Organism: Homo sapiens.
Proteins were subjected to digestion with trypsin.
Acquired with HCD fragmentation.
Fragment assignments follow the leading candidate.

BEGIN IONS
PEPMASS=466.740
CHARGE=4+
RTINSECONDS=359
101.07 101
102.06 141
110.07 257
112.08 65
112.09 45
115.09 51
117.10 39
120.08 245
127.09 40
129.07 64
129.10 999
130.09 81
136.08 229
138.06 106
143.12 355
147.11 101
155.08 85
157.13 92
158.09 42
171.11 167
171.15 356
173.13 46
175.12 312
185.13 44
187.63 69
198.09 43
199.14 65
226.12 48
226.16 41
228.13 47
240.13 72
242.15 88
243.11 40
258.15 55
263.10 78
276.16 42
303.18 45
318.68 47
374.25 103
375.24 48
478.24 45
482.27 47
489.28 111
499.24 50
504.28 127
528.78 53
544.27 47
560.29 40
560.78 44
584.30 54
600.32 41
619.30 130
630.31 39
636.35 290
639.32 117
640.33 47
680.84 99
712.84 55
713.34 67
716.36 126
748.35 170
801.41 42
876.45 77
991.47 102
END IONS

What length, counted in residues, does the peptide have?
Number of residues: 17.

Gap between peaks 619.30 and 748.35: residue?
Observed difference: 129.05. Matching residue: glutamate (E). Residue mass: 129.04.

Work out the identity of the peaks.
175.12,y_1
276.16,y_2
375.24,y_3
504.28,y_4
619.30,y_5
748.35,y_6
876.45,y_7
991.47,y_8
560.29,y_9++
639.32,y_11++
712.84,y_12++
499.24,y_13+++
199.14,b_2
680.84,b_13++
158.09,y_1-NH3
630.31,y_11-H2O++
171.15,a_2
242.15,int(GLA)
102.06,Imm-E
112.09,Imm-R-NH3
713.34,y_12++ iso1

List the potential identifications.
VVGLAM(+15.99)GTKDKEDEVTR
Certainty: 90%